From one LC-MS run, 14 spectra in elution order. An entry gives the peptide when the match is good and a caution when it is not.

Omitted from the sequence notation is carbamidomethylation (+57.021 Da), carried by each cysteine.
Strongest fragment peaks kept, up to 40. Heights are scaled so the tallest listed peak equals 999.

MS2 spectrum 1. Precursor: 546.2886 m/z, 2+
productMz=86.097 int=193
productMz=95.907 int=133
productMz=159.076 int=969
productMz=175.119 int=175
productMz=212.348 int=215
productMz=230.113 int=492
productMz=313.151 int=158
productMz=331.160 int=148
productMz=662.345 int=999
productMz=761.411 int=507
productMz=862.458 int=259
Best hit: TGATVSEGLTR
Confidence in the match: confident, 99%
PTMs: none; Molecular formula: C44H78N14O18; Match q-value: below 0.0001
Ion assignments: [(86.097, "Imm-L/I"), (159.076, "b2"), (175.119, "y1"), (230.113, "b3"), (313.151, "b4-H2O"), (331.160, "b4"), (662.345, "y6"), (761.411, "y7"), (862.458, "y8")]

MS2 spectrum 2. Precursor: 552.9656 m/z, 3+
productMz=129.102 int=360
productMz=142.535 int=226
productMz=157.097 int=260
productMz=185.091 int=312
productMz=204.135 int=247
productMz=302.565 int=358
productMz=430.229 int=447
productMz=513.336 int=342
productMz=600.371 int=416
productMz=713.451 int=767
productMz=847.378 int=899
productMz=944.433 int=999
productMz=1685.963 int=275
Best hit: TVKVTAIPSENSPEGK
Confidence in the match: probable, 90%
PTMs: none; Molecular formula: C71H121N19O26; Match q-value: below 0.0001
Ion assignments: [(129.102, "y1-H2O"), (157.097, "int PS-CO"), (185.091, "int PS"), (204.135, "y2"), (430.229, "y4"), (600.371, "b6"), (713.451, "b7"), (847.378, "y8"), (944.433, "y9")]

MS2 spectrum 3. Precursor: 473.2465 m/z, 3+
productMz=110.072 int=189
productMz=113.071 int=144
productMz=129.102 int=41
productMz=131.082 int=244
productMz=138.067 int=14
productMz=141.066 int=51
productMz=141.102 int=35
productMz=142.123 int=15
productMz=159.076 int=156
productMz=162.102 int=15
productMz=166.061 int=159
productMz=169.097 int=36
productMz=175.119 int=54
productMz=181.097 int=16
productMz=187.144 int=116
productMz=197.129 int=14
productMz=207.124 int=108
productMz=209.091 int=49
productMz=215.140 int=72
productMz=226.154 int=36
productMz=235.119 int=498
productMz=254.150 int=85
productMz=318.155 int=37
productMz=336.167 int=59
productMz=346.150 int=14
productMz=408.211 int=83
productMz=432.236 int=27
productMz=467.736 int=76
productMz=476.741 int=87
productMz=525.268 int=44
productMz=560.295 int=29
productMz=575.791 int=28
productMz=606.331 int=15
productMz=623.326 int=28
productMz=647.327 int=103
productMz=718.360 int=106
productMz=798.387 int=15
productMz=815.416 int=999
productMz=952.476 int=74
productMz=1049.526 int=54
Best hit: (ac)-PKTPPPEPVEER
Confidence in the match: probable, 85%
Could also be: none of these (unlikely, 15%)
PTMs: acetylation on the N-terminus; Molecular formula: C63H100N16O21; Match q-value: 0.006
Ion assignments: [(175.119, "y1"), (467.736, "y8-H2O(2+)"), (476.741, "y8(2+)"), (525.268, "y9(2+)"), (575.791, "y10(2+)"), (952.476, "y8"), (1049.526, "y9")]

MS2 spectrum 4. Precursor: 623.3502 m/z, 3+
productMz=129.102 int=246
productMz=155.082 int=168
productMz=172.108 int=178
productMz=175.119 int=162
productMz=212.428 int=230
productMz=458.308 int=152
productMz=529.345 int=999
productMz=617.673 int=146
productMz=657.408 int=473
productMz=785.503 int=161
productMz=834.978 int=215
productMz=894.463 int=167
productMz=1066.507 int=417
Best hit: QAEILRAEGDKQAAVLR
Confidence in the match: probable, 90%
PTMs: none; Molecular formula: C79H138N26O26; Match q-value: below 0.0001
Ion assignments: [(172.108, "a2"), (175.119, "y1"), (458.308, "y4"), (529.345, "y5"), (617.673, "precursor-NH3(3+)"), (657.408, "y6"), (785.503, "y7"), (834.978, "y15(2+)"), (894.463, "b8-NH3"), (1066.507, "b10-NH3")]

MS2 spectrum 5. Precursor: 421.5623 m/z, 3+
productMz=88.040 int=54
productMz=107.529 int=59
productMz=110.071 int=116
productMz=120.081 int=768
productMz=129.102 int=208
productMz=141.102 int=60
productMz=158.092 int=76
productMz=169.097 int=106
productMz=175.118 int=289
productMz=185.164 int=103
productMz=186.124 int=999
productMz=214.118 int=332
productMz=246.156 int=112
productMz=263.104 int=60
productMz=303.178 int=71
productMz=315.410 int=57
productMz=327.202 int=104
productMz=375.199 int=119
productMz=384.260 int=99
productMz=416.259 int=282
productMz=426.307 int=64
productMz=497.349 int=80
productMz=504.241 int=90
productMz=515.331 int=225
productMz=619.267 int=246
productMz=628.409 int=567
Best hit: AKIIAFDEEAR
Confidence in the match: confident, 99%
PTMs: none; Molecular formula: C56H91N15O18; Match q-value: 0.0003
Ion assignments: [(88.040, "Imm-D"), (120.081, "Imm-F"), (158.092, "y1-NH3"), (175.118, "y1"), (246.156, "y2"), (375.199, "y3"), (426.307, "b4"), (497.349, "b5"), (504.241, "y4"), (619.267, "y5")]

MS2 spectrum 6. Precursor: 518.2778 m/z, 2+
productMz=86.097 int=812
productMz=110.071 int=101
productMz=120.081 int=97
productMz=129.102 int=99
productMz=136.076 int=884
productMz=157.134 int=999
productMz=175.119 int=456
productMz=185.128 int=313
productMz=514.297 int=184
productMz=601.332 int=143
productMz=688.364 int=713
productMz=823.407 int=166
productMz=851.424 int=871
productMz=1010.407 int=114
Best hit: ALYSSPLER
Confidence in the match: confident, 99%
PTMs: none; Molecular formula: C46H74N12O15; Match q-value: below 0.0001
Ion assignments: [(86.097, "Imm-L/I"), (136.076, "Imm-Y"), (157.134, "a2"), (175.119, "y1"), (185.128, "b2"), (514.297, "y4"), (601.332, "y5"), (688.364, "y6"), (851.424, "y7")]

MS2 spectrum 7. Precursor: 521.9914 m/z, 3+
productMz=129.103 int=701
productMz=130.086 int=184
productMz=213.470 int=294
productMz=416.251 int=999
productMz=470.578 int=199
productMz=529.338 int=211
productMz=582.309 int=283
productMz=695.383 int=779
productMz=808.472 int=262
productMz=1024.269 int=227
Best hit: VDRPNLLVKIPATK
Confidence in the match: probable, 90%
PTMs: none; Molecular formula: C71H126N20O19; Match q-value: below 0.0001; From protein: Transaldolase (tal, A0ACD4BAX5)
Ion assignments: [(129.103, "y1-H2O"), (130.086, "y1-NH3"), (416.251, "y4"), (529.338, "y5"), (582.309, "b5"), (695.383, "b6"), (808.472, "b7")]

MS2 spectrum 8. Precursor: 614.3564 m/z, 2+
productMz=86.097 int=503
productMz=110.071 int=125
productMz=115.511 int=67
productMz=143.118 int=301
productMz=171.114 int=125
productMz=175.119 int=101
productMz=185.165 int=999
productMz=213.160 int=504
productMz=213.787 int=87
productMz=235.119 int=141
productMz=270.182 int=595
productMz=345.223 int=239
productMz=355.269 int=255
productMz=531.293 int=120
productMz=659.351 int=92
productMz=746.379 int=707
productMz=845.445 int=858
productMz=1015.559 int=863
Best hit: LVGIVSQADVAR
Confidence in the match: confident, 99%
PTMs: none; Molecular formula: C53H94N16O17; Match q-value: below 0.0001
Ion assignments: [(86.097, "Imm-L/I"), (143.118, "int GI-CO"), (171.114, "int GI"), (175.119, "y1"), (185.165, "a2"), (213.160, "b2"), (270.182, "b3"), (345.223, "y3"), (531.293, "y5"), (659.351, "y6"), (746.379, "y7"), (845.445, "y8"), (1015.559, "y10")]

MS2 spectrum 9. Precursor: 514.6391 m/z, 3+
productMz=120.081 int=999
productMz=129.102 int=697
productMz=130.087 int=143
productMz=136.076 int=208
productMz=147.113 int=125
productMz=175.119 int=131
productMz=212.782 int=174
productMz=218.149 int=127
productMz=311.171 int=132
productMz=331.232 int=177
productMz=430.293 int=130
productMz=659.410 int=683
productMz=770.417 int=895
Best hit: LNRVTEGLGATVLAK
Confidence in the match: probable, 90%
PTMs: none; Molecular formula: C67H120N20O21; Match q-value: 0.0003; From protein: Cysteine synthase A (cysK, A0ACD4B229)
Ion assignments: [(129.102, "y1-H2O"), (130.087, "y1-NH3"), (147.113, "y1"), (218.149, "y2"), (331.232, "y3"), (659.410, "y7"), (770.417, "b7")]

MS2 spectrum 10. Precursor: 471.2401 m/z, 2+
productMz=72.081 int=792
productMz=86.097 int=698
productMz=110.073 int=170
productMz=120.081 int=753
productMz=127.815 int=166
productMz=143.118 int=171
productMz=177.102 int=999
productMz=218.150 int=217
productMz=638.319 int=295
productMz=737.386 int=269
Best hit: GFVDSAFAK
Confidence in the match: probable, 90%
PTMs: none; Molecular formula: C44H64N10O13; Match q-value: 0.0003
Ion assignments: [(72.081, "Imm-V"), (120.081, "Imm-F"), (177.102, "a2"), (218.150, "y2"), (638.319, "y6"), (737.386, "y7")]

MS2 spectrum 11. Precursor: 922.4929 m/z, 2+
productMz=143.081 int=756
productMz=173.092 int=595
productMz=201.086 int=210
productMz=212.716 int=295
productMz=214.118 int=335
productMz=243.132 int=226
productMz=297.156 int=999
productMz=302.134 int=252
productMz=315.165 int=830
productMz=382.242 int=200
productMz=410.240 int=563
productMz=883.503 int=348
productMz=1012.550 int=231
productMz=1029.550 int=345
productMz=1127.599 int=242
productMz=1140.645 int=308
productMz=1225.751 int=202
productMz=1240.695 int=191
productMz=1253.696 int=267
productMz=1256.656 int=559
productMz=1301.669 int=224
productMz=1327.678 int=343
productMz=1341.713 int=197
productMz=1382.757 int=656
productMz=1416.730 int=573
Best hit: AAATIDALREKLETAEAA
Confidence in the match: confident, 99%
PTMs: none; Molecular formula: C78H134N22O29; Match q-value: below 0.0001; From protein: 50S ribosomal protein L10 (rplJ, A0ACD4B453)
Ion assignments: [(143.081, "b2"), (173.092, "int AT"), (201.086, "int AE"), (214.118, "b3"), (243.132, "int LE"), (297.156, "b4-H2O"), (302.134, "int ETA"), (315.165, "b4"), (410.240, "b5-H2O"), (883.503, "b9"), (1012.550, "b10"), (1140.645, "b11"), (1253.696, "b12"), (1382.757, "b13"), (1416.730, "y13")]

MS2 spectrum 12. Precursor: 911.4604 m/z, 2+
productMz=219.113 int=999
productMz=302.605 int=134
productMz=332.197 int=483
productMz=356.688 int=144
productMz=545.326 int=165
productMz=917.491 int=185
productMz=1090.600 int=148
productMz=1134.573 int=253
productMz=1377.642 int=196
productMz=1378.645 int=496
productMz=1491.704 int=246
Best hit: FAILDETDSGLDVDALK
Confidence in the match: probable, 90%
PTMs: none; Molecular formula: C80H128N18O30; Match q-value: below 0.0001; From protein: Fe-S cluster assembly ATPase SufC (sufC, A0ACD4BAN6)
Ion assignments: [(219.113, "b2"), (332.197, "b3"), (545.326, "y5"), (917.491, "y9"), (1377.642, "y13"), (1491.704, "b14")]

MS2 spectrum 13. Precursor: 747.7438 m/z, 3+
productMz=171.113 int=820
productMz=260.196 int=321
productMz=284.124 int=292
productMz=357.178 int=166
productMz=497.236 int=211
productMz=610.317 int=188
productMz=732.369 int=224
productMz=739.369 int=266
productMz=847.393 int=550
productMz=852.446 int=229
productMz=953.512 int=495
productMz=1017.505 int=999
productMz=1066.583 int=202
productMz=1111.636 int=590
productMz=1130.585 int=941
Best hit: AVDSLM(ox)RLDLPADVNIEIKL
Confidence in the match: possible, 60%
Could also be: none of these (possible, 40%)
Ion assignments: [(171.113, "b2"), (260.196, "y2"), (284.124, "int PAD"), (357.178, "int NIE"), (497.236, "int PADVN"), (610.317, "int PADVNI"), (953.512, "b9-CH4SO"), (1017.505, "b9"), (1066.583, "b10-CH4SO"), (1111.636, "y10"), (1130.585, "b10")]

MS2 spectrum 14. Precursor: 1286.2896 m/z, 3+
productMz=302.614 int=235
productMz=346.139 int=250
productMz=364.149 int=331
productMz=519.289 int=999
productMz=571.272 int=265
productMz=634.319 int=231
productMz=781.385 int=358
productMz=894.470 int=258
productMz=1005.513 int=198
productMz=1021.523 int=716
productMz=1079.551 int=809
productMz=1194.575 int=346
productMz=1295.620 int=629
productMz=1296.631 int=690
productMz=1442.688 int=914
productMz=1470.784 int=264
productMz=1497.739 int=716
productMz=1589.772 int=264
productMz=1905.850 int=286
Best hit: FTDLPGVQQHFNIPASTVDEAFFTDGQLFDGSSIR
Confidence in the match: probable, 90%
PTMs: none; Molecular formula: C174H254N44O56; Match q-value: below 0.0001
Ion assignments: [(346.139, "b3-H2O"), (364.149, "b3"), (519.289, "y5"), (571.272, "int PASTVD"), (634.319, "y6"), (781.385, "y7"), (894.470, "y8"), (1005.513, "y9-NH3"), (1079.551, "y10"), (1194.575, "y11"), (1295.620, "y12"), (1296.631, "y12+i"), (1442.688, "y13"), (1497.739, "b13"), (1589.772, "y14")]

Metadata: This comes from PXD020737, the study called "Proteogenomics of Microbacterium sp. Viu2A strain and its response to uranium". Source organism: Microbacterium sp. Proteins separated briefly by SDS-PAGE, excised as polyacrylamide bands, trypsin-digested; peptides analysed by nanoLC-MS/MS on a Q Exactive HF with a 180-min gradient. Experimental condition: strain: Viu2A. Enzyme: trypsin. Run on Q Exactive HF.